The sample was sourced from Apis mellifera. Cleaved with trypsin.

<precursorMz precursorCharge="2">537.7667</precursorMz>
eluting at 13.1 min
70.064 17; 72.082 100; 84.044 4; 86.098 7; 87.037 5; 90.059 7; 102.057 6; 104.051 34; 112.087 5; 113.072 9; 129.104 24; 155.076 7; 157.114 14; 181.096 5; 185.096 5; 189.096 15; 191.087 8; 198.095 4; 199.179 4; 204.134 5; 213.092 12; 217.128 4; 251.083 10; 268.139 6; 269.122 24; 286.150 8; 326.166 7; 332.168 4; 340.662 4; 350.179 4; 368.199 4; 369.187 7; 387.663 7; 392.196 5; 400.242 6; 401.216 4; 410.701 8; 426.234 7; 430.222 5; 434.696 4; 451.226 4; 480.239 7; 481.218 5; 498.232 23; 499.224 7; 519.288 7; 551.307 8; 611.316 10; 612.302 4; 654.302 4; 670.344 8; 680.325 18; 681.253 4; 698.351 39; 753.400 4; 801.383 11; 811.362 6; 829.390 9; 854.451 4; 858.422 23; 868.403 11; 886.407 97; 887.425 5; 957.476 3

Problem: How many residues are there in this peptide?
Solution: Residue count: 10.

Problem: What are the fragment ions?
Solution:
286.150  b2
498.232  b4
611.316  b5
698.351  b6
829.390  b7
886.407  b8
268.139  b2-18
269.122  b2-17
868.403  b8-18
102.057  a1
670.344  a6
801.383  a7
858.422  a8
185.096  internal-PD-28
213.092  internal-PD
332.168  internal-LSM
369.187  internal-RPD
70.064  Imm-P
72.082  Imm-V
84.044  Imm-E-18
86.098  Imm-L/I
104.051  Imm-M
112.087  Imm-R-17
887.425  b8 13C

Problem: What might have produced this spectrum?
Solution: ERPDLSMGVA (99%)

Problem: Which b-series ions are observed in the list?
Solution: b2, b4, b5, b6, b7 and b8.